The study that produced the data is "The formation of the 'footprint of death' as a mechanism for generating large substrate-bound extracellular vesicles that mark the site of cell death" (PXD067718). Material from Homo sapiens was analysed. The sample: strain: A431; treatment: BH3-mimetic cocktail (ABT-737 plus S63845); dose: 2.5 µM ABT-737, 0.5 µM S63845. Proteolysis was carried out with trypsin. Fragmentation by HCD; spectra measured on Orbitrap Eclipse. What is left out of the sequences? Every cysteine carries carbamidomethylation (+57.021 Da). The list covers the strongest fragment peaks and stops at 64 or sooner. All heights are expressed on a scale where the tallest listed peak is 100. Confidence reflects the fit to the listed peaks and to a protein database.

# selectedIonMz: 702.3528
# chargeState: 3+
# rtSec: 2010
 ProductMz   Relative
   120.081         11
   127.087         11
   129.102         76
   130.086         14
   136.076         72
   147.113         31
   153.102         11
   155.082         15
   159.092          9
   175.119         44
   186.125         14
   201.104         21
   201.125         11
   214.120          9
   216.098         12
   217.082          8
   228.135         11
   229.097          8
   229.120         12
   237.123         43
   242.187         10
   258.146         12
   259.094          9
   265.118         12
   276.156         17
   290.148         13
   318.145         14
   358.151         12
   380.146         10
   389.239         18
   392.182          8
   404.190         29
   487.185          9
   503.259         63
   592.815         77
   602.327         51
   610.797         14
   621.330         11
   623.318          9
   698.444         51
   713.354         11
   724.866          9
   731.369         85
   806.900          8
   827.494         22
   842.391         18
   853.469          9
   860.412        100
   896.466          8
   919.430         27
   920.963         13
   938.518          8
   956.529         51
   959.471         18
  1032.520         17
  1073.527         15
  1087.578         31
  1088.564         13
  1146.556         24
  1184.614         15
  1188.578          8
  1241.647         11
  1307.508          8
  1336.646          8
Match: LKWM[Oxidation]QSELNVEEVVNDR [98%]
Mods: oxidation on M4 | Formula: C90H145N25O31S | Matched intensity: 37% | Bonds covered: 11 of 16 | Protein: Protein MIX23 (MIX23, Q4VC31) | Protein positions: 109-125 | Species: Homo sapiens | Neutral mass: 2104.037 Da | Residues the ladder does not order: L1-K2, W3-E7
Matched peaks: {"y1": 175.119, "y2": 290.148, "y3": 404.190, "y4": 503.259, "y5": 602.327, "y6": 731.369, "y7": 860.412, "y8": 959.471, "y9": 1073.527, "b2": 242.187, "b7": 919.430, "b8": 1032.520, "b9": 1146.556, "b10++": 623.318, "y6-H2O": 713.354, "Imm-W": 159.092}